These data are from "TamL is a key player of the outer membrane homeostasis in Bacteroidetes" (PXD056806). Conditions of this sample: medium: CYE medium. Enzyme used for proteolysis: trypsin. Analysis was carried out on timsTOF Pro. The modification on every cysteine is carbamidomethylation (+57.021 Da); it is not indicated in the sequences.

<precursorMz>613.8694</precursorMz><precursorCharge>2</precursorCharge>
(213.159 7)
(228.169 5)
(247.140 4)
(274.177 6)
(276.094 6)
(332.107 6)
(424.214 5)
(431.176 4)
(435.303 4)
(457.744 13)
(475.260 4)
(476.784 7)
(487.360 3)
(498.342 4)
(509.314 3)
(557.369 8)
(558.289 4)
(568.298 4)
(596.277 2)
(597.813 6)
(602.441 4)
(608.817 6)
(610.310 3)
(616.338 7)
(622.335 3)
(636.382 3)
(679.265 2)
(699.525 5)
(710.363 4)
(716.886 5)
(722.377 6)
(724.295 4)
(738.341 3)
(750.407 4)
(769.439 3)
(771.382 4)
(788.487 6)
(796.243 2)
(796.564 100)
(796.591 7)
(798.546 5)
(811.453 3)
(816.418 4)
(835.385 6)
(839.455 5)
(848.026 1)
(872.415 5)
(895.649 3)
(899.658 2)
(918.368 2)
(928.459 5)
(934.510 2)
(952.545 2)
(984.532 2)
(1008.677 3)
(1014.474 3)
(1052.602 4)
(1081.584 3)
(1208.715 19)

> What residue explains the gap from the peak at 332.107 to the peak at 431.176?
It works out to 99.069, which fits valine (V) (residue mass 99.068).

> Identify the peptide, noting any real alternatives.
1. N[+0.9840]SEVPVLVIKK, probability 0.95

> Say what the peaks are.
796.564	y7
332.107	b3
722.377	b7-H2O
699.525	y6
839.455	b8
431.176	b4
811.453	a8
895.649	y8
487.360	y4
952.545	b9
934.510	b9-H2O